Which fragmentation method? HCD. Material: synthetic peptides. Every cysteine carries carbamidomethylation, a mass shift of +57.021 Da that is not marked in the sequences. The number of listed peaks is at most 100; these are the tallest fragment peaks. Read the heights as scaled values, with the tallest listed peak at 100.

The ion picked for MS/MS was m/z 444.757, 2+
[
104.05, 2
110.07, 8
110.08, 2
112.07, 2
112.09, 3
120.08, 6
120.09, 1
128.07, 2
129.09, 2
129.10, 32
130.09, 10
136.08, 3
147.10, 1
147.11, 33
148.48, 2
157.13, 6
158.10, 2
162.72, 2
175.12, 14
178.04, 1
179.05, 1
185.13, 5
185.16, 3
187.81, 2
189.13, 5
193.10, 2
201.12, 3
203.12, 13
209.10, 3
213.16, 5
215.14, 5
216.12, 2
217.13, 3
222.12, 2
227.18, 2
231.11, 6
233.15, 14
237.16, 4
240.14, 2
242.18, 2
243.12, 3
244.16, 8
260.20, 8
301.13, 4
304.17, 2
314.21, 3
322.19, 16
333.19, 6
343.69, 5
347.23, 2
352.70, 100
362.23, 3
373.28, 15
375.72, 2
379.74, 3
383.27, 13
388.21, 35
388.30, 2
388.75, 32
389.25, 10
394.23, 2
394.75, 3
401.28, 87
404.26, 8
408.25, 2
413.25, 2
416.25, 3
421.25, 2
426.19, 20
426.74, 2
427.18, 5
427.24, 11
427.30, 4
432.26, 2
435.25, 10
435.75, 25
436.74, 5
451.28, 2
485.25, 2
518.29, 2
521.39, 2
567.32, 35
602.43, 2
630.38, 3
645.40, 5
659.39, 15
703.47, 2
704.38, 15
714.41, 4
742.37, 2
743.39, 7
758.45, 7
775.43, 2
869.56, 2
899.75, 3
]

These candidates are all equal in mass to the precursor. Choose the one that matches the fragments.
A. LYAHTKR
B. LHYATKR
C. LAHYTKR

The answer is C, LAHYTKR. Number of matched b and y ions: 5 for A, 5 for B and 10 for C.

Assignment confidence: 0.95
Peaks accounted for: 352.70 y5 2+ | 388.21 y6 2+ | 567.32 y4 | 435.75 p-H2O 2+ | 322.19 b3 | 704.38 y5 | 175.12 y1 | 110.07 H immonium | 404.26 y3 | 157.13 a2 | 185.13 b2 | 343.69 y5-H2O 2+ | 136.08 Y immonium | 112.09 R-NH3 immonium | 304.17 b3-H2O | 775.43 y6 | 485.25 b4